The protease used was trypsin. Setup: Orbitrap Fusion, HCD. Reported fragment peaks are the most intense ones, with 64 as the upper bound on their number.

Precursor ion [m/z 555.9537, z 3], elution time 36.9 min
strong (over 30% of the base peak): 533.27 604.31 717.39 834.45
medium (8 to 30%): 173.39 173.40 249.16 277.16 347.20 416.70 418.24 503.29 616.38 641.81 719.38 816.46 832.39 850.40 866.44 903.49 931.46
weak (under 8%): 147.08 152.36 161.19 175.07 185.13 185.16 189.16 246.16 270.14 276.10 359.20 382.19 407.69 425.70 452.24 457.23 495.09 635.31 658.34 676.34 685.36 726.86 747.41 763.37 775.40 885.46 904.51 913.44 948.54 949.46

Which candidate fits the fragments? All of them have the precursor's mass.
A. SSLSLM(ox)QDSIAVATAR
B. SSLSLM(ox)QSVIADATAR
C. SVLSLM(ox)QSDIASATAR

Best fit: B

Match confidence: 99%
Identified fragments: y2 (246.16), y3 (347.20), y4 (418.24), y5 (533.27), y6 (604.31), y7 (717.39), y7^2 (359.20), y8 (816.46), y9 (903.49), y9^2 (452.24), b2 (175.07), b6 (635.31), b7 (763.37), b8 (850.40), b9 (949.46), b3-18 (270.14), b8-18 (832.39), b9-64 (885.46), b9-18 (931.46), a2 (147.08), int. IA (185.13), int. M(ox)Q (276.10)